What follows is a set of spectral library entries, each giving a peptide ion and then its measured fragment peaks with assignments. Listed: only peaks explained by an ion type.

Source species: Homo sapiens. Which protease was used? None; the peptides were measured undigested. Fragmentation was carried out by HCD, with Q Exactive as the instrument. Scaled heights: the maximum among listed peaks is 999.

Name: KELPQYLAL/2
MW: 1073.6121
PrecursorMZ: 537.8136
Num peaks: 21
84.045 50 Imm-E-H2O
84.081 111 Imm-K-NH3
86.097 999 Imm-L/I
102.055 79 Imm-E
132.102 369 y1
136.076 209 Imm-Y
185.129 50 y2-H2O
203.139 216 y2
215.139 38 internal EL-CO
226.119 49 internal PQ
243.133 66 internal EL
298.674 37 b5 2+
371.229 91 b3
380.205 52 b6 2+
389.181 64 internal PQY
502.268 61 internal LPQY
573.305 36 internal PQYLA
596.341 155 b5
759.403 251 b6
872.486 134 b7
943.525 83 b8
Est. probability: 99%

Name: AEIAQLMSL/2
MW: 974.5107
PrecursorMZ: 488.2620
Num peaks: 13
86.097 999 Imm-L/I
102.055 262 Imm-E
104.053 274 Imm-M
132.102 527 y1
173.092 781 a2
200.103 79 internal AQ
201.087 687 b2
201.124 100 y2-H2O
219.134 708 y2
313.187 214 internal IAQ
314.169 133 b3
513.272 212 b5
626.355 191 b6
Est. probability: 99%

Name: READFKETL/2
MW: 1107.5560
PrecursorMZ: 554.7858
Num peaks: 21
84.045 172 Imm-E-H2O
84.081 676 Imm-K-NH3
86.097 697 Imm-L/I
102.055 255 Imm-E
120.081 162 Imm-F
132.102 474 y1
213.087 135 internal ET-H2O
215.139 119 y2-H2O
231.098 183 internal ET
233.150 776 y2
344.180 102 y3-H2O
429.709 663 b7-H2O 2+
438.714 693 b7 2+
472.215 999 b4
480.235 274 b8-H2O 2+
489.239 782 b8 2+
545.780 493 p-H2O 2+
619.283 697 b5
747.377 810 b6
858.403 135 b7-H2O
876.422 561 b7
Est. probability: 99%